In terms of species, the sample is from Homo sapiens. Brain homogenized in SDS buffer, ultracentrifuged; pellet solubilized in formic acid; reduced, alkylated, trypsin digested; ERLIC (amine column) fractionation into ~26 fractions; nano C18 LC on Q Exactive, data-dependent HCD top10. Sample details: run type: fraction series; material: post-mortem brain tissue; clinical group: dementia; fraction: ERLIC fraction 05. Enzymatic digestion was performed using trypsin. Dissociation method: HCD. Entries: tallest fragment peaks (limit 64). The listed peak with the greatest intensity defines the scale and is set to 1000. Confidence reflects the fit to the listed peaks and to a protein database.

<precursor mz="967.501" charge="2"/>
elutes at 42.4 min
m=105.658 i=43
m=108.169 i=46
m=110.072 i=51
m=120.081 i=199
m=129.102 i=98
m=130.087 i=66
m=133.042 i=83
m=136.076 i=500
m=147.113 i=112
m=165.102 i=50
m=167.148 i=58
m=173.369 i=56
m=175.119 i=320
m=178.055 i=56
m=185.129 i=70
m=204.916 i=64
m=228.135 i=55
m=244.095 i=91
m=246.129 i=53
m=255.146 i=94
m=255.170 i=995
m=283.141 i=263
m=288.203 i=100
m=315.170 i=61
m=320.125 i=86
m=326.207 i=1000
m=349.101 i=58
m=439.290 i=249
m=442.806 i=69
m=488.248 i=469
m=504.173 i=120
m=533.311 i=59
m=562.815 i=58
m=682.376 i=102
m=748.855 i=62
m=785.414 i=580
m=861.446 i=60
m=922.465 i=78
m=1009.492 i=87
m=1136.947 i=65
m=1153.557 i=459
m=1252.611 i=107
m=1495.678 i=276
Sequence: (ac)-VIAINEVGSSHPSLPSER
Probability correct: 0.99
Runners-up: none
PTMs: acetylation on the N-terminus; Share of listed intensity explained: 58%; Cleavages seen: 9 of 17; Species: Homo sapiens; Measured neutral mass: 1932.987 Da; Residues the ladder does not order: V1-I2, N5-E6, G8-S10, P12-L14, P15-E17
Peak assignments:
- imm H, 110.072
- y1, 175.119
- internal IA, 185.129
- internal IN, 228.135
- b2, 255.170
- b3, 326.207
- b4, 439.290
- y4, 488.248
- b6, 682.376
- y7, 785.414
- y8, 922.465
- y11, 1153.557